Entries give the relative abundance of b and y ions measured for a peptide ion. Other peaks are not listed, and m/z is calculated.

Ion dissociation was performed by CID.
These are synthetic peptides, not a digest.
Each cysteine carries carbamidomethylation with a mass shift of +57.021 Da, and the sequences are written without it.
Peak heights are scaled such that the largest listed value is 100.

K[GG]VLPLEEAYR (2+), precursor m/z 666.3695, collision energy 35
338.182 2 y2+
342.214 14 b2+
409.219 5 y3+
439.224 1 y7++
455.298 62 b3+
495.766 3 y8++
538.262 6 y4+
552.350 42 b4+
780.389 1 y6+
794.477 3 b6+
877.441 100 y7+
923.520 2 b7+
990.525 54 y8+
994.557 2 b8+
1089.594 1 y9+
1157.620 2 b9+

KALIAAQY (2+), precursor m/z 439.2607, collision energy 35
182.081 55 y1+
200.139 5 b2+
284.694 3 b6++
310.140 15 y2+
313.223 8 b3+
348.724 24 b7++
381.177 15 y3+
426.307 50 b4+
452.214 26 y4+
497.345 24 b5+
565.298 9 y5+
568.382 29 b6+
678.382 5 y6+
696.440 100 b7+

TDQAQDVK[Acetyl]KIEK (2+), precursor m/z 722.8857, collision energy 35
217.082 4 b2+
276.155 12 y2+
345.140 11 b3+
389.239 20 y3+
393.758 1 y6++
416.178 15 b4+
515.301 6 y8++
517.334 29 y4+
528.770 3 b9++
544.236 8 b5+
550.819 14 y9++
585.312 16 b10++
614.848 100 y10++
649.833 5 b11++
659.263 19 b6+
672.362 15 y11++
687.440 42 y5+
758.332 10 b7+
786.508 47 y6+
901.535 60 y7+
928.437 22 b8+
1029.594 40 y8+
1056.532 8 b9+
1100.631 42 y9+
1169.616 42 b10+
1228.690 2 y10+
1298.659 34 b11+

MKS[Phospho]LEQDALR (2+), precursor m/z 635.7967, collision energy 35
260.143 92 b2+
288.203 21 y2+
301.666 2 y5++
335.138 2 b5++
359.240 88 y3+
366.188 2 y6++
399.167 5 b6++
422.730 3 y7++
427.141 8 b3+
456.680 6 b7++
474.267 38 y4+
506.229 35 y8++
540.225 5 b4+
548.741 15 b9++
570.276 50 y9++
602.326 100 y5+
669.268 29 b5+
731.368 70 y6+
797.326 18 b6+
844.452 92 y7+
912.353 43 b7+
983.390 9 b8+
1011.451 96 y8+
1096.474 21 b9+
1139.546 4 y9+

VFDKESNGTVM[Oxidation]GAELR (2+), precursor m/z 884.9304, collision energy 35
288.203 19 y2+
362.171 7 b3+
417.246 13 y3+
488.283 5 y4+
490.266 12 b4+
532.264 4 y10++
545.304 38 y5+
619.309 41 b5+
676.811 1 b13++
692.340 41 y6+
704.348 69 y13++
706.341 15 b6+
741.332 1 b14++
761.862 52 y14++
791.408 25 y7+
797.875 2 b15++
820.384 32 b7+
835.396 20 y15++
877.405 5 b8+
892.456 8 y8+
949.477 55 y9+
978.453 7 b9+
1063.520 32 y10+
1077.521 16 b10+
1150.552 100 y11+
1224.557 10 b11+
1279.595 63 y12+
1281.578 4 b12+
1352.615 8 b13+
1407.690 3 y13+
1481.658 17 b14+
1522.717 4 y14+
1594.742 9 b15+